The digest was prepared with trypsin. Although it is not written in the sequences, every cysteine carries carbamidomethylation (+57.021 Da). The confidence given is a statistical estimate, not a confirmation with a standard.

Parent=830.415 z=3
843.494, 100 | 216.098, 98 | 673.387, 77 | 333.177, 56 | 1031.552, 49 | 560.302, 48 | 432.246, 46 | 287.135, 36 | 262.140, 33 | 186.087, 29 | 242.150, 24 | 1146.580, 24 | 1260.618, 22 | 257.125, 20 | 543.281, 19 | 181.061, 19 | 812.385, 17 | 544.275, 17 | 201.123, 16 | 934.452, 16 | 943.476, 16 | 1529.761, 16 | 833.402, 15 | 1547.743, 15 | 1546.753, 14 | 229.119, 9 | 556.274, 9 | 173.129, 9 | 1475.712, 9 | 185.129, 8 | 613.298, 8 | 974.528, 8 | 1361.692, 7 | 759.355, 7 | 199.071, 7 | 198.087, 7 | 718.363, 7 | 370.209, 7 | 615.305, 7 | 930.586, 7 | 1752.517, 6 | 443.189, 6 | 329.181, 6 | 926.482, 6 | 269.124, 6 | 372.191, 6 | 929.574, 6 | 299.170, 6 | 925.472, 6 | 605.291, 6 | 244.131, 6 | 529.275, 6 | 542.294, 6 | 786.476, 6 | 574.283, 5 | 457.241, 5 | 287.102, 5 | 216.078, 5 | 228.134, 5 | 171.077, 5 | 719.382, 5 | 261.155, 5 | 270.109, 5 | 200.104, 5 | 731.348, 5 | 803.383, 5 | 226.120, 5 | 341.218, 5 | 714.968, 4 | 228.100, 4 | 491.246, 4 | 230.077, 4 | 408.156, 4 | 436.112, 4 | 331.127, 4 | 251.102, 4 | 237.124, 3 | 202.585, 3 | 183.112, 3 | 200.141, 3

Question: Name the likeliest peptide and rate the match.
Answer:
#1 SQASSLGQAIANTNDGMGIIQVADK (confident)

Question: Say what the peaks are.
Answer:
173.129 internal-SL-28
183.112 internal-SL-18
185.129 internal-AI
186.087 internal-GQ
198.087 b2-18
199.071 b2-17
200.104 internal-QA
200.141 internal-QV-28
201.123 internal-SL
216.098 b2
228.134 internal-QV
230.077 internal-ND
242.150 internal-IQ
244.131 y2-18
257.125 internal-GQA
262.140 y2
269.124 b3-18
270.109 b3-17
287.135 b3
299.170 internal-LGQ
331.127 internal-TND
333.177 y3
341.218 internal-IQV
370.209 internal-LGQA
432.246 y4
443.189 b5-18
542.294 y5-18
543.281 y5-17
556.274 b6-18
560.302 y5
574.283 b6
613.298 b7-18
673.387 y6
759.355 b8
786.476 y7
812.385 b9-18
843.494 y8
925.472 b10-18
926.482 b10-18 iso1
943.476 b10
974.528 y9
1031.552 y10
1146.580 y11
1260.618 y12
1361.692 y13
1475.712 y14
1546.753 y15

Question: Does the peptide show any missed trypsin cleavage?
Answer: No missed cleavages.

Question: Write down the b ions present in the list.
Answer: b2, b3, b6, b8 and b10.

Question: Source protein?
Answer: Flagellin A (flaA, P0A0S1, Helicobacter pylori), residues 56 to 80.

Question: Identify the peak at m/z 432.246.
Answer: That's y4 at m/z 432.246, in other words the last 4 residues (VADK), charge 1+.